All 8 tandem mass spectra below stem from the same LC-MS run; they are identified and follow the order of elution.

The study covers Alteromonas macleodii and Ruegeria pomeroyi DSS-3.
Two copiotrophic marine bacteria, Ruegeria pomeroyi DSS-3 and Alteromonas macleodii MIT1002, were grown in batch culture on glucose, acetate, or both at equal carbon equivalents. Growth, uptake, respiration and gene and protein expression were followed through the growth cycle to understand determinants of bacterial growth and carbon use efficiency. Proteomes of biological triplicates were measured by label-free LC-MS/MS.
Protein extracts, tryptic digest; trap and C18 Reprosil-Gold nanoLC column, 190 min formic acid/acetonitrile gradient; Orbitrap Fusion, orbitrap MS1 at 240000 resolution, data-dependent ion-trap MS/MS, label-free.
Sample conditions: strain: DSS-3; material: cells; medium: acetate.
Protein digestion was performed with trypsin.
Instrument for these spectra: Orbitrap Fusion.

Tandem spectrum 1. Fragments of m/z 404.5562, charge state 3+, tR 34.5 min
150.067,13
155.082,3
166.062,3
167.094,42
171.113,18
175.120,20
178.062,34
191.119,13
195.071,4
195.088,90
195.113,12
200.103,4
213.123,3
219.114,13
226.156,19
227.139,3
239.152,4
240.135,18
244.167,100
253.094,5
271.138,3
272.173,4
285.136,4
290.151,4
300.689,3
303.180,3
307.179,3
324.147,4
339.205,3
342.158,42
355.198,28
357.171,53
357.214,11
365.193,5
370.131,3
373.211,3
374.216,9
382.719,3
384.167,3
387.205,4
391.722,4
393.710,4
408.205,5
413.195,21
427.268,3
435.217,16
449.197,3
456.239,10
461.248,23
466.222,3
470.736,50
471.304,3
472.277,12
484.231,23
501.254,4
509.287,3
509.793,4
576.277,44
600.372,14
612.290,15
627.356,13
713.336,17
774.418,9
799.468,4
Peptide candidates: {"GHFAAQKVEPK": "99%"}
Modifications: none
Elemental formula: C55H86N16O15
Precursor mass error: +0.8 ppm
Intensity explained: 54%
Bonds covered: 8 of 10
Marked peaks:
y2	244.167
b2	195.088
a2	167.094
b3	342.158
y3-H2O	355.198
b5	484.231
b4	413.195
y2-H2O	226.156
b6	612.290
y5	600.372
internal-FA-CO	191.119
internal-FA	219.114
y4	472.277
internal-KVE	357.214
a5	456.239
y7	799.468
internal-AQ	200.103
internal-HF	285.136
internal-FAA	290.151
y7-NH3++	391.722
b3-H2O	324.147
internal-KVE-H2O	339.205
internal-AQKV	427.268
y3	373.211
y2-NH3	227.139
b5-H2O	466.222
y9++	509.287
internal-AAQ	271.138
y5++	300.689

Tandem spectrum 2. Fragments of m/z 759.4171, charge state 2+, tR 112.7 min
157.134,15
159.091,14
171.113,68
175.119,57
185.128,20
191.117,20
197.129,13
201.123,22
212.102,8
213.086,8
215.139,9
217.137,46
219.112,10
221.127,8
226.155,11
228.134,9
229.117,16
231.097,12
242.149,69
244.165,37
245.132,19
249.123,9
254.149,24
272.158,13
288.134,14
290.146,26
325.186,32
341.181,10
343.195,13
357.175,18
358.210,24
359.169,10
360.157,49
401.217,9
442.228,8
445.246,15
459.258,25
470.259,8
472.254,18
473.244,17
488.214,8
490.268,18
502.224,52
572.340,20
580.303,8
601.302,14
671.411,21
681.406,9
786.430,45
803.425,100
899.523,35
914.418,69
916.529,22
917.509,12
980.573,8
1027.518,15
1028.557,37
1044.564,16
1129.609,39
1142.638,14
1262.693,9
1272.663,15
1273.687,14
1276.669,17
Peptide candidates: {"GIAFTEIDVLTNPK": "99%"}
Modifications: none
Elemental formula: C69H112N16O22
Precursor mass error: +3.9 ppm
Intensity explained: 36%
Bonds covered: 11 of 13
Marked peaks:
b3	242.149
b2	171.113
y7	786.430
y10	1129.609
y9	1028.557
y2	244.165
y8	899.523
y4	459.258
y3	358.210
y6	671.411
y5	572.340
b5	490.268
b5-H2O	472.254
y11	1276.669
b6-H2O	601.302
y2-H2O	226.155
y3-NH3	341.181
y4-NH3	442.228

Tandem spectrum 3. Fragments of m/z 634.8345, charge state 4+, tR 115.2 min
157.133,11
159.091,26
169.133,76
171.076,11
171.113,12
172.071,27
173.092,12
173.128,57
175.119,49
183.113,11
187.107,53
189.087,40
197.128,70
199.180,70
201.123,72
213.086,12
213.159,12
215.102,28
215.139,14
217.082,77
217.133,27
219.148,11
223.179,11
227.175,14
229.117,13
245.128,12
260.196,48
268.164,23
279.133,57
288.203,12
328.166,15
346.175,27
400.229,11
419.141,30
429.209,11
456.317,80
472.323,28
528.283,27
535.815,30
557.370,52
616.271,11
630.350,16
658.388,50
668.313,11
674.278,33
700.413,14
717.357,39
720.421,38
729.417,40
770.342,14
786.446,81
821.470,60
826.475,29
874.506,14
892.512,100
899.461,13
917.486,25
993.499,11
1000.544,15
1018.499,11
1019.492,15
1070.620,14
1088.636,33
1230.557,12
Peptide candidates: {"LSPFTTVNGISESDPVATYTPVIK": "90%"}
Modifications: none
Elemental formula: C115H182N26O38
Precursor mass error: -0.8 ppm
Intensity explained: 39%
Bonds covered: 9 of 23
Marked peaks:
y8	892.512
y4	456.317
b2	201.123
y7	821.470
a2	173.128
y5	557.370
y2	260.196
y6	720.421
y10	1088.636
y10-H2O++	535.815
internal-SESD	419.141
internal-PFT	346.175
b5-H2O	528.283
b9	917.486
internal-PVA	268.164
internal-PFT-H2O	328.166
y10-H2O	1070.620
y8-H2O	874.506
b9-H2O	899.461
b2-H2O	183.113
Apparently also in the isolation window: EEYGNVIVDVGAGEAILR [z=3] - y1 175.119, y2 288.203, y4 472.323, y6 658.388, y8 786.446, y10 1000.544

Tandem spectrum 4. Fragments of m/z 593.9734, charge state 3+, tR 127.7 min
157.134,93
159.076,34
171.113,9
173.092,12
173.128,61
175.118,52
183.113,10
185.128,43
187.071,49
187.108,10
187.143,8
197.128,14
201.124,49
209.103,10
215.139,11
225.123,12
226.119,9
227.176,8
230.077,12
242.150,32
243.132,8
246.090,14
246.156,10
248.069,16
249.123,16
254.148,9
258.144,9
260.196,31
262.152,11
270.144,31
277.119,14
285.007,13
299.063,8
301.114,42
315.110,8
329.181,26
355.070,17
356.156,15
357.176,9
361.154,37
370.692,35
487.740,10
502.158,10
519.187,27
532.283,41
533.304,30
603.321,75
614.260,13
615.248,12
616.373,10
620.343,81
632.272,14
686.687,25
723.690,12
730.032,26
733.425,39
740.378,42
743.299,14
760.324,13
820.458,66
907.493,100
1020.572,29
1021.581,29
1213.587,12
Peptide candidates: {"ADNMSLQLSSLSC(cam)LLK": "90%"}
Modifications: carbamidomethylation on C13
Elemental formula: C74H130N20O26S2
Precursor mass error: +4.3 ppm
Intensity explained: 58%
Bonds covered: 11 of 15
Marked peaks:
y8	907.493
y5	620.343
y5-NH3	603.321
y7	820.458
internal-SL-CO	173.128
b2	187.071
internal-SL	201.124
b3	301.114
y6	733.425
internal-LSC(cam)	361.154
a2	159.076
internal-LQ	242.150
y2	260.196
y9 isotope	1021.581
y9	1020.572
b5	519.187
internal-SLQ	329.181
internal-SC(cam)	248.069
b7-NH3	743.299
b6	632.272
internal-NM	246.090
b7	760.324
b6-H2O	614.260
internal-DN	230.077
b6-NH3	615.248
internal-SL-H2O	183.113
b5-NH3	502.158
internal-LL	227.176
y3++	187.143

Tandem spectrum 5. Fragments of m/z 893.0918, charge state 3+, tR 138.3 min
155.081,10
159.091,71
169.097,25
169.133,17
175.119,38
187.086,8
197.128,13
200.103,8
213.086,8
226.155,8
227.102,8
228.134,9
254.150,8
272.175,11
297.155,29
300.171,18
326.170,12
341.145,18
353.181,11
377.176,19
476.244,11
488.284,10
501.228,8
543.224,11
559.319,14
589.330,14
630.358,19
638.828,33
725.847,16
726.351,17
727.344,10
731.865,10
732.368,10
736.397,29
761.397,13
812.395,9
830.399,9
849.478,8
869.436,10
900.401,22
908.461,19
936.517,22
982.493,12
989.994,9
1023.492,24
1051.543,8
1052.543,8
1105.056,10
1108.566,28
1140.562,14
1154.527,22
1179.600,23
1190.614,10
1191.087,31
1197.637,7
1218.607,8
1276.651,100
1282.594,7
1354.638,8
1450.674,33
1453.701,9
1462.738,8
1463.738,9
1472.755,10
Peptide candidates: {"GDSAAVQEVAAEVPAQMDFMAAALER": "90%"}
Modifications: none
Elemental formula: C113H181N31O40S2
Precursor mass error: +0.5 ppm
Intensity explained: 27%
Bonds covered: 11 of 25
Marked peaks:
y1	175.119
y13	1450.674
internal-PAQ	297.155
y9	1023.492
y10	1154.527
y6	630.358
y8	908.461
y13++ isotope	726.351
y13++	725.847
y5	559.319
y7	761.397
internal-EVP	326.170
internal-PAQMD	543.224
y4	488.284
b6	501.228
y11	1282.594

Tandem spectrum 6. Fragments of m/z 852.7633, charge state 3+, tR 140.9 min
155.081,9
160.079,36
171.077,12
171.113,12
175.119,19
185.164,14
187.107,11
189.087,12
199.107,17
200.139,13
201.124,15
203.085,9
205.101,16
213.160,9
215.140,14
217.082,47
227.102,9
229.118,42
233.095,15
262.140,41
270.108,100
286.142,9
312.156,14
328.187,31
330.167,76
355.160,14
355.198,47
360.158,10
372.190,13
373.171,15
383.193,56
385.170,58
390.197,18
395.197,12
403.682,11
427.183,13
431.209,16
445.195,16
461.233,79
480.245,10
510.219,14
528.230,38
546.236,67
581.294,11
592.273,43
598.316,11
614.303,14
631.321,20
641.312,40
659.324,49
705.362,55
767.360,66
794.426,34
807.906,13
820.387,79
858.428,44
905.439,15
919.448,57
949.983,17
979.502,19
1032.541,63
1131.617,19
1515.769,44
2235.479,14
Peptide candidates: {"TDLTDIPGDLPTADVLVDLMAQDK": "99%"}
Modifications: none
Elemental formula: C110H182N26O41S
Precursor mass error: +0.2 ppm
Intensity explained: 72%
Bonds covered: 15 of 23
Marked peaks:
internal-PGD	270.108
y4	461.233
y7	820.387
b3	330.167
b5	546.236
y9	1032.541
internal-PTAD	385.170
y8	919.448
internal-DIPG	383.193
y6	705.362
b6	659.324
b2	217.082
y14	1515.769
y5	592.273
internal-DL	229.118
y2	262.140
b6-H2O	641.312
b5-H2O	528.230
internal-DVL	328.187
y10	1131.617
y3	390.197
internal-PT	199.107
internal-DLTD	445.195
b4	431.209
internal-DL-CO	201.124
y3-NH3	373.171
b3-H2O	312.156
internal-VL-CO	185.164
internal-LT	215.140
y3-H2O	372.190
a2	189.087
internal-PT-CO	171.113
internal-PGDLPT	581.294
internal-PGDLP	480.245
internal-DLM	360.158
internal-PG	155.081
internal-MA	203.085
internal-VL	213.160

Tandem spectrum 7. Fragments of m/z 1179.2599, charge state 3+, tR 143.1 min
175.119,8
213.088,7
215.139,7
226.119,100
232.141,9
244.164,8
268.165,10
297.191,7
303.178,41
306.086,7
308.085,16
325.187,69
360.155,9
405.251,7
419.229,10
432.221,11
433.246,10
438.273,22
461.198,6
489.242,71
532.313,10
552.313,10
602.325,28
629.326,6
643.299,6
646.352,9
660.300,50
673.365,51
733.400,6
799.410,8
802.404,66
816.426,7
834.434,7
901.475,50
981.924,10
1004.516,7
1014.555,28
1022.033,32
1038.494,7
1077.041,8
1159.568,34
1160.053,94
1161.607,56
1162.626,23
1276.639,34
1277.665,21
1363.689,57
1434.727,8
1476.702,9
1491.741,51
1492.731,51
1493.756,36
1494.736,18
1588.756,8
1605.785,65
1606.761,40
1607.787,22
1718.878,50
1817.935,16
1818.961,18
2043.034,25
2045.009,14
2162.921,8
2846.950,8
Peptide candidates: {"LTAFVNSTPDFTAQPQVINGASDFLVEALGEAGR": "99%"}
Modifications: none
Elemental formula: C157H243N41O52
Precursor mass error: -1.5 ppm
Intensity explained: 68%
Bonds covered: 23 of 33
Marked peaks:
internal-QP	226.119
y5	489.242
internal-PQV	325.187
y8	802.404
y16	1605.785
y13	1363.689
y7	673.365
y15	1491.741
y17	1718.878
internal-PDFTAQ	660.300
y9	901.475
y3	303.178
y12	1276.639
y20++	1022.033
y6	602.325
y10	1014.555
y20	2043.034
internal-PQVI	438.273
b17	1817.935
b19	2045.009
y4	432.221
b5	532.313
b3-H2O	268.165
internal-PQVIN	552.313
internal-TAFV	419.229
b4	433.246
y2	232.141
b14-NH3	1476.702
internal-PDF	360.155
b6	646.352
y16-NH3	1588.756
y1	175.119
y21-H2O++	1077.041
y14	1434.727
b2	215.139
b8-H2O	816.426
b8	834.434
a4	405.251
internal-PD	213.088
b6-NH3	629.326
b7	733.400

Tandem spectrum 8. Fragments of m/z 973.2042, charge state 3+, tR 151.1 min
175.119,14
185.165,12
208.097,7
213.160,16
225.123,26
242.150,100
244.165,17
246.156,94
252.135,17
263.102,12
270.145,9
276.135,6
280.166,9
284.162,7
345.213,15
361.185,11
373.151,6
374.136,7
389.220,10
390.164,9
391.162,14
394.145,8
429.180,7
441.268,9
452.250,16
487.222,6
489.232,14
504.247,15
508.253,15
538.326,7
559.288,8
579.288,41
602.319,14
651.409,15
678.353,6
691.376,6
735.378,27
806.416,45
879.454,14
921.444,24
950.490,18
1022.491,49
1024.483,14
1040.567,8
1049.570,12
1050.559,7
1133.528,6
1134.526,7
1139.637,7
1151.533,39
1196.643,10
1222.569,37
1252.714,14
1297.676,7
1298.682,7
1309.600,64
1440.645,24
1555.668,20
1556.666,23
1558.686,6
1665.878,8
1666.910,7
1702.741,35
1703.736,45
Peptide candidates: {"IVLDPIPEYVIPATVTFVASTAQFTPK": "99%"}
Modifications: none
Elemental formula: C139H217N29O39
Precursor mass error: +0.7 ppm
Intensity explained: 18%
Bonds covered: 15 of 26
Marked peaks:
y9	950.490
y2	244.165
b2	213.160
b6	651.409
y3	345.213
b11	1252.714
y8	879.454
y5-H2O	602.319
y10	1049.570
a2	185.165
y11	1196.643
b4	441.268
b9	1040.567
y16	1665.878
b10	1139.637
b5	538.326
y12 isotope	1298.682
y12	1297.676
y6	691.376
Apparently also in the isolation window: LQFDMSAETDAGVAFDAR [z=2] - y1 175.119, b2 242.150, y2 246.156, y3 361.185, b3 389.220, b4 504.247, y4 508.253, y5 579.288, y6 678.353, y7 735.378, y8 806.416, y9 921.444, y10 1022.491, y11 1151.533, y12 1222.569, y13 1309.600, y14 1440.645, y15 1555.668, y16 1702.741